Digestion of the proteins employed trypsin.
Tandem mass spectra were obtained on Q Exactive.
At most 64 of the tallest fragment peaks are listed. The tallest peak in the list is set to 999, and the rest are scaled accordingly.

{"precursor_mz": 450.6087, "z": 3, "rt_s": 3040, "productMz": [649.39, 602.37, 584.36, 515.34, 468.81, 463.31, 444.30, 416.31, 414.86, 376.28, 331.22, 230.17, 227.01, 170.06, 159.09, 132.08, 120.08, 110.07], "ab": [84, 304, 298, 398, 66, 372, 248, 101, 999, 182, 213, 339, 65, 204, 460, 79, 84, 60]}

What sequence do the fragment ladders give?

For the precursor at m/z 450.6087 in charge state 3+, the neutral mass is 1348.804 Da.

y-ion series, C-terminus onward, starting at 19.018 (water plus a proton):
y1 376.28: +357.26 = K(+229.16)
y2 463.31: +87.03 = S
y3 649.39: +186.08 = W
Delta mass, final y ion to intact peptide (MH+): 700.42 = a gap (residues unknown)

b ladder from the N-terminus, baseline proton = 1.007:
b1 331.22: +330.21 = T with the terminal +229.16
b2 444.30: +113.08 = L/I
b3 515.34: +71.04 = A
b4 602.37: +87.03 = S

Given the precursor mass, the b ion at 602.37 and the y ion at 649.39 break bonds that are 99.06 apart: V

Calculated mass 1348.812 Da; matched peptide (tmt)-TIASVWSK(tmt). Note that the steps do not separate L from I.

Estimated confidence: near certain
Explained peaks: {"Imm-W": 159.09, "b3": 515.34, "y2": 463.31, "whole tag": 230.17, "b4": 602.37, "b4-H2O": 584.36, "b2": 444.30, "b1": 331.22, "y1": 376.28, "a2": 416.31, "y3": 649.39}